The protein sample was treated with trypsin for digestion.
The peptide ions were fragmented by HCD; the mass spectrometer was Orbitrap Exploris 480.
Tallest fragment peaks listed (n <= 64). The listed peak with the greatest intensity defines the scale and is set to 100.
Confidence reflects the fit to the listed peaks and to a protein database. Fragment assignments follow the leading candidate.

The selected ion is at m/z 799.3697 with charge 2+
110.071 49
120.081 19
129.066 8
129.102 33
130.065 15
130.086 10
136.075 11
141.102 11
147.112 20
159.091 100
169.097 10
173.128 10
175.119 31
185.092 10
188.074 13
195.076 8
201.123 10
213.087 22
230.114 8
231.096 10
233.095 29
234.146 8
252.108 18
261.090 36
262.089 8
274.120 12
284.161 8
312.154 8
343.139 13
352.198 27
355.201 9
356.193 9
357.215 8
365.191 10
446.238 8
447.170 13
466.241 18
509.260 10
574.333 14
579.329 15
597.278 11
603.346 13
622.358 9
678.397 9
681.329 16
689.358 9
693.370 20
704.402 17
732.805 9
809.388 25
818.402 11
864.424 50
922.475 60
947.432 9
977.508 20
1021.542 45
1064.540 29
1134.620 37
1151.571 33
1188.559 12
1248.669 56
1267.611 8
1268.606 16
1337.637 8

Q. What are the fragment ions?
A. 129.102 y1-H2O | 130.086 y1-NH3 | 147.112 y1 | 159.091 W immonium | 233.095 a2 | 261.090 b2 | 356.193 int QQV | 357.215 y3-NH3 | 447.170 b3 | 603.346 y5 | 864.424 y7 | 977.508 y8 | 1064.540 y9 | 1151.571 y10

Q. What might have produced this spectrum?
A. MEWSSIC[Carbamidomethyl]TTQQVK (0.99)

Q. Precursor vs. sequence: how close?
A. Compared with the calculated m/z (799.3711), the error amounts to -1.7 ppm.

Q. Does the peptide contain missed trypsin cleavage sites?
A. No missed sites.

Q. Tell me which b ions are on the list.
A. b2 and b3.